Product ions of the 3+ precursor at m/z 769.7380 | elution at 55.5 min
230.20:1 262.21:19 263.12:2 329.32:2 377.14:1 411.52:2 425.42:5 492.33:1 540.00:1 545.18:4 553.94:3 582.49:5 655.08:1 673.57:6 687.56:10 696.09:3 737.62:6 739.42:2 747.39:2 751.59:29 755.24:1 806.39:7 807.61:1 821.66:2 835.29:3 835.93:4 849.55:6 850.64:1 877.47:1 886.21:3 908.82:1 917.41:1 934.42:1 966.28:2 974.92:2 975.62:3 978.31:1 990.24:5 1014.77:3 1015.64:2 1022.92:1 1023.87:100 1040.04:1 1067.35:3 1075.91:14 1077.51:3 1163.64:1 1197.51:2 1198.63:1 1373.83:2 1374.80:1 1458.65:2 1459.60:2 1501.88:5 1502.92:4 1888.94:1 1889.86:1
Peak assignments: 1023.87: b14(2+), 751.59: b9(2+), 262.21: y2, 687.56: b8(2+), 806.39: y7, 849.55: b3, 990.24: y15(2+), 1501.88: b9, 582.49: b6(2+), 425.42: b3(2+), 835.93: b11(2+), 1502.92: b9 iso1, 886.21: b12(2+), 1067.35: b15(2+), 1014.77: b14-H2O(2+), 553.94: b5(2+), 1458.65: y13, 1373.83: b8, 966.28: b13(2+), 1459.60: y13 iso1, 934.42: y8, 1374.80: b8 iso1, 850.64: b3 iso1, 492.33: b2
Likeliest peptide: [TMT6plex]-VYK[TMT6plex]PC[Carbamidomethyl]GPIQPATC[Carbamidomethyl]N[Deamidated]SR (confidence 98%)
Bonds covered: 12 of 15
Source protein: Mucin-5B (MUC5B, Q9HC84)
Protein positions: 5364-5379
Organism: Homo sapiens
Neutral mass: 2306.192 Da
Stretches of unproven order: P4-C5, P7-I8, P10-A11

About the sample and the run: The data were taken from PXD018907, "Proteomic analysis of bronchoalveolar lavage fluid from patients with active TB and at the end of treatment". This one is from Homo sapiens. Sample conditions: material: bronchoalveolar lavage fluid supernatant; mixed groups: active TB pretreatment and end of treatment in one TMT set; extract: albumin and IgG depleted, C18 StageTip fractionated peptides; fraction: fraction 7. Digestion was done with trypsin. Precursors were fragmented using CID; instrument: Orbitrap Fusion Lumos. The fragment scans are low resolution (about ±0.5 m/z).